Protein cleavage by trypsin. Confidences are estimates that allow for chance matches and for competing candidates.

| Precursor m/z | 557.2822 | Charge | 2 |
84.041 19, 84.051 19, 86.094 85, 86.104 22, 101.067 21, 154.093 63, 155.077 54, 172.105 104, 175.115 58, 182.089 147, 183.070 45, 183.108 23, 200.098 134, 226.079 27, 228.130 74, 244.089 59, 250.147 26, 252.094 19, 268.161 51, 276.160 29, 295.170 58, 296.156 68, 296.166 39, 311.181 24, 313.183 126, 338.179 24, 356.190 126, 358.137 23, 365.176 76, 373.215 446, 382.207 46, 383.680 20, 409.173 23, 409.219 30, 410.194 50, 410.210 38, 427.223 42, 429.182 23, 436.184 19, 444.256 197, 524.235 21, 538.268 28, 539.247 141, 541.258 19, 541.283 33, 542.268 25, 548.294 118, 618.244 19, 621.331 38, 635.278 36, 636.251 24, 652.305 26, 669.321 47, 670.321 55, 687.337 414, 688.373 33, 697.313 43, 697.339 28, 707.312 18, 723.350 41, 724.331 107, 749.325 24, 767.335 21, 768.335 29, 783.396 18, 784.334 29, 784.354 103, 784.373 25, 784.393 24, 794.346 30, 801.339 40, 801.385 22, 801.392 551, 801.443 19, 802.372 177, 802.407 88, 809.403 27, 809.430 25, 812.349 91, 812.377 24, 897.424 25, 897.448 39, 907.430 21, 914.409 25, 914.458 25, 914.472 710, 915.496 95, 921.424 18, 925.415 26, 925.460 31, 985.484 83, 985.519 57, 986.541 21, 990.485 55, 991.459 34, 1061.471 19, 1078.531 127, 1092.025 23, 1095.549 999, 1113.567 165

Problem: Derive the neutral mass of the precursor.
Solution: 1112.550 Da, where the mass equals 2 times (m/z − 1.00728).

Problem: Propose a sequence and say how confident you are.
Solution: QALNENAPTR
Probability correct: 99%

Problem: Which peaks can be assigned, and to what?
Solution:
y3 +PTR: 373.215
y4 +A: 444.256
y6 +EN: 687.337
y7 +N: 801.385
y8 +L: 914.472
y9 +A: 985.519
b3 +QAL: 313.183
b4 +N: 427.223
b6 +EN: 670.321
y3-NH3: 356.190
y5-NH3: 541.283
y6-H2O: 669.321
y7-NH3: 784.354
y8-NH3: 897.448
b2-H2O: 182.089
b3-NH3: 296.156
b4-H2O: 409.219
b4-NH3: 410.210
b5-H2O: 538.268
b5-NH3: 539.247
b6-H2O: 652.305
b7-H2O: 723.350
b7-NH3: 724.331
b9-H2O: 921.424
p: 1113.567
NEN internal: 358.137
immonium L/I: 86.094

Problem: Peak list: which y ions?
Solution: y3, y4, y6, y7, y8 and y9.